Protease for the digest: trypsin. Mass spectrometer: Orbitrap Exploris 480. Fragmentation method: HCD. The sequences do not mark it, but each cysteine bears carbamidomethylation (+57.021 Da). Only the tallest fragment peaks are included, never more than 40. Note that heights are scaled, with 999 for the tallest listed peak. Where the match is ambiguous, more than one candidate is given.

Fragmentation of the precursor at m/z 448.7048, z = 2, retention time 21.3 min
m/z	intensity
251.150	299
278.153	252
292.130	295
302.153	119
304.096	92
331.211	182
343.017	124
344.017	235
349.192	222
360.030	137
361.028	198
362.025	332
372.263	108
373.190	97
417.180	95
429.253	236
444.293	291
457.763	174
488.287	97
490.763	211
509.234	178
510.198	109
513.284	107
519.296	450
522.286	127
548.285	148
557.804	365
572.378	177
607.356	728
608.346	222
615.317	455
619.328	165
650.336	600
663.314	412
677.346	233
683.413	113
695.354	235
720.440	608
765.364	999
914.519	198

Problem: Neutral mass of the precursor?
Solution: 895.395 Da = 2 × (m/z − 1.00728).

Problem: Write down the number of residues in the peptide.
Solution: Residue count: 8.

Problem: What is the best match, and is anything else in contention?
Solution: MDMGLAMK
Confidence in the match: 0.99
Other possibilities: n/a

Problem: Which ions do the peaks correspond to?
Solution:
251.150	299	none
278.153	252	y2
292.130	295	none
302.153	119	int MGL
304.096	92	int DMG
331.211	182	none
343.017	124	none
344.017	235	none
349.192	222	y3
360.030	137	none
361.028	198	none
362.025	332	none
372.263	108	none
373.190	97	int MGLA
417.180	95	int DMGL
429.253	236	none
444.293	291	none
457.763	174	none
488.287	97	none
490.763	211	none
509.234	178	none
510.198	109	none
513.284	107	none
519.296	450	y5
522.286	127	none
548.285	148	none
557.804	365	none
572.378	177	none
607.356	728	none
608.346	222	none
615.317	455	none
619.328	165	none
650.336	600	y6
663.314	412	none
677.346	233	none
683.413	113	none
695.354	235	none
720.440	608	none
765.364	999	y7
914.519	198	none

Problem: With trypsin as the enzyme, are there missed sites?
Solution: None present.

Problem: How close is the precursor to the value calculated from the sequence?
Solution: Calculated m/z 448.7056 implies an error of -1.7 ppm.

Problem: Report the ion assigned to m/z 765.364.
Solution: It is y7 at m/z 765.364: the last 7 residues (DMGLAMK), charge 1+.